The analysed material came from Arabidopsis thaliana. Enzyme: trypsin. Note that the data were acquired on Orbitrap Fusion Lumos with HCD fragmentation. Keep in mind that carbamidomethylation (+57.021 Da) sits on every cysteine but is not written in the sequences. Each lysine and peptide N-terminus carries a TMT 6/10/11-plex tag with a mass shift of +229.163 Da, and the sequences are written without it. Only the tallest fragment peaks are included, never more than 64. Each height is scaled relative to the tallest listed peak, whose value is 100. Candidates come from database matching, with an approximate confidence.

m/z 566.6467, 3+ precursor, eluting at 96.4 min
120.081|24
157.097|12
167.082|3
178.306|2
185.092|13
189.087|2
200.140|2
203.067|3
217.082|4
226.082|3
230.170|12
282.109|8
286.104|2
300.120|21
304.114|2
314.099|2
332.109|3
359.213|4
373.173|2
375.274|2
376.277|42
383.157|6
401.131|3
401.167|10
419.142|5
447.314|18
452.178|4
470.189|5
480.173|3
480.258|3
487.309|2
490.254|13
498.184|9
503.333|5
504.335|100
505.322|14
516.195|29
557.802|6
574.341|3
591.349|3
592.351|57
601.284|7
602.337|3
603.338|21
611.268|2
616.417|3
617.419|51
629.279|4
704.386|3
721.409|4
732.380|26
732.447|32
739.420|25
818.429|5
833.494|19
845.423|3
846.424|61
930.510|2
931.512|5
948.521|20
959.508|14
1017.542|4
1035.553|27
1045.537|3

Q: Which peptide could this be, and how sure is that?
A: EMLENLFSEK, 99%

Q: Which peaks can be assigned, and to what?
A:
* 376.277 = y1
* 505.322 = y2
* 592.351 = y3
* 739.420 = y4
* 359.213 = b1
* 490.254 = b2
* 603.338 = b3
* 732.380 = b4
* 846.424 = b5
* 959.508 = b6
* 487.309 = y2-H2O
* 574.341 = y3-H2O
* 721.409 = y4-H2O
* 704.386 = a4
* 818.429 = a5
* 931.512 = a6
* 189.087 = internal-SE-CO
* 217.082 = internal-SE
* 120.081 = imm F
* 230.170 = whole tag

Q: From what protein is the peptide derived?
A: Small ribosomal subunit protein cS22 (PSRP2, Q8VYM4), residues 191 to 200; number of other genes with the same peptide: 2.

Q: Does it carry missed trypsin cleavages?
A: Missed cleavages: none.

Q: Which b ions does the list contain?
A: b1, b2, b3, b4, b5 and b6.